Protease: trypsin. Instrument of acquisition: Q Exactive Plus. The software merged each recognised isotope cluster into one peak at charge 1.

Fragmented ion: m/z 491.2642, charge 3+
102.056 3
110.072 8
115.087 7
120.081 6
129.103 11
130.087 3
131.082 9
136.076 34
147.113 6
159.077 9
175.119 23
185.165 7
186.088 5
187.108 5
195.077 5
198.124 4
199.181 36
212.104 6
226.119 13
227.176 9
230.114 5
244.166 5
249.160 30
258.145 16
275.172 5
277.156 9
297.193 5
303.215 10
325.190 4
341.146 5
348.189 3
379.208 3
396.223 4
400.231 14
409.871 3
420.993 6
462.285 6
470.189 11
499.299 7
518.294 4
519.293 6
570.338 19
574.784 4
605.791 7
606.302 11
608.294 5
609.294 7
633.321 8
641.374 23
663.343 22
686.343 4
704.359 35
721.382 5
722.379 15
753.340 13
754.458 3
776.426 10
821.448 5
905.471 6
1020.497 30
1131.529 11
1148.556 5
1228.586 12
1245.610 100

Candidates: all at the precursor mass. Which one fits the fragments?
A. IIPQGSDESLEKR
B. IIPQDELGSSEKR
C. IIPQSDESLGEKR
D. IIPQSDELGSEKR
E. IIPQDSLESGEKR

(B)
Looking at matched b and y ions, we get 7 for A, 11 for B, 7 for C, 8 for D and 8 for E.

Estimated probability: 99%
What each peak is: 102.056 is immonium E; 175.119 is y1; 199.181 is a2; 227.176 is b2; 258.145 is int LGS; 303.215 is y2; 341.146 is int PQD; 470.189 is int PQDE; 519.293 is y4; 574.784 is y10^2+; 663.343 is y6; 776.426 is y7; 905.471 is y8; 1020.497 is y9; 1131.529 is y10-17; 1148.556 is y10; 1228.586 is y11-17; 1245.610 is y11